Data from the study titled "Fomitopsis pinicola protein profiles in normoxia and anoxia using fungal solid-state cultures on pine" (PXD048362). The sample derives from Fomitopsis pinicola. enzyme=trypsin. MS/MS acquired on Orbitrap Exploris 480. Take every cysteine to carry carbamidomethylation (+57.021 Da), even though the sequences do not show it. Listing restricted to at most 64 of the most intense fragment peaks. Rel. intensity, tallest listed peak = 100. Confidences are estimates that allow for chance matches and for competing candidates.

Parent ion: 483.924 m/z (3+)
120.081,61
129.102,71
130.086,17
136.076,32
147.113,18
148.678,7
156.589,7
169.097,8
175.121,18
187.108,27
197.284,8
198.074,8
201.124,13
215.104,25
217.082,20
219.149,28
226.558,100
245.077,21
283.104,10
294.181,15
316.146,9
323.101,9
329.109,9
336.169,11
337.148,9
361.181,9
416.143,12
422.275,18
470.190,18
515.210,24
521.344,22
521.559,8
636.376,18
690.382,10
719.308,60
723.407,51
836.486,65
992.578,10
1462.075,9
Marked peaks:
mz,ion
120.081,imm(F)
129.102,y1-H2O
130.086,y1-NH3
147.113,y1
187.108,a2
201.124,int(IS)
215.104,b2
217.082,int(DE-CO)
245.077,int(DE)
294.181,y2
316.146,a3
416.143,int(DENG)
422.275,y3
515.210,b5
521.344,y4
636.376,y5
723.407,y6
836.486,y7
992.578,y9
First choice: VDENGVISDVKFK (very high, 99%)
Modified residues: none
Monoisotopic mass: 1448.7511 Da